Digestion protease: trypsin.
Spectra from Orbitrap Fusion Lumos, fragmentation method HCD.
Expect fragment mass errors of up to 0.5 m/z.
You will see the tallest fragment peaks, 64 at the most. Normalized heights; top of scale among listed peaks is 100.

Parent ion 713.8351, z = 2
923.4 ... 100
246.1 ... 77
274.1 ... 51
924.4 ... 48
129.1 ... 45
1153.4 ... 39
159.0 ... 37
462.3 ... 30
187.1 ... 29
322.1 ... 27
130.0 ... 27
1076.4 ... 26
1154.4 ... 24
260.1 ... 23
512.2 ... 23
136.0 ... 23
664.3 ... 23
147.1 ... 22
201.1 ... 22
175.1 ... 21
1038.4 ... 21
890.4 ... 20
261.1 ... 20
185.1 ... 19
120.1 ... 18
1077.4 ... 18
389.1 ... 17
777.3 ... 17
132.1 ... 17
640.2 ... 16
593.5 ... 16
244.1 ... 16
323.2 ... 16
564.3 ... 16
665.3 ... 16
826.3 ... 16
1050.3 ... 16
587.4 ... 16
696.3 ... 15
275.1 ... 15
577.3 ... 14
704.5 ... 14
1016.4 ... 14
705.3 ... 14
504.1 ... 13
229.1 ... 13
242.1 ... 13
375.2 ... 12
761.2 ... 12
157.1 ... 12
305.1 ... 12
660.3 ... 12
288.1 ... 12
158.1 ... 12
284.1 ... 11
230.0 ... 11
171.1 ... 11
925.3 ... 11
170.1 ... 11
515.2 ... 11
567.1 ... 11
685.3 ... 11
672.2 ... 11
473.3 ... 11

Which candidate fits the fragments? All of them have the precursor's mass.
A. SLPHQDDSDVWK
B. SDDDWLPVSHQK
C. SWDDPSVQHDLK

The answer is SWDDPSVQHDLK, option C. b and y ions matched to peaks: 3 for A, 2 for B and 14 for C.

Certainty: confident
Annotation: 129.1 = y1-H2O; 147.1 = y1; 159.0 = imm. W; 242.1 = y2-H2O; 246.1 = a2; 260.1 = y2; 274.1 = b2; 375.2 = y3; 389.1 = b3; 462.3 = y8^2; 504.1 = b4; 512.2 = y4; 577.3 = y10^2; 640.2 = y5; 826.3 = y7; 923.4 = y8; 924.4 = y8 M+1; 1038.4 = y9; 1153.4 = y10; 1154.4 = y10 M+1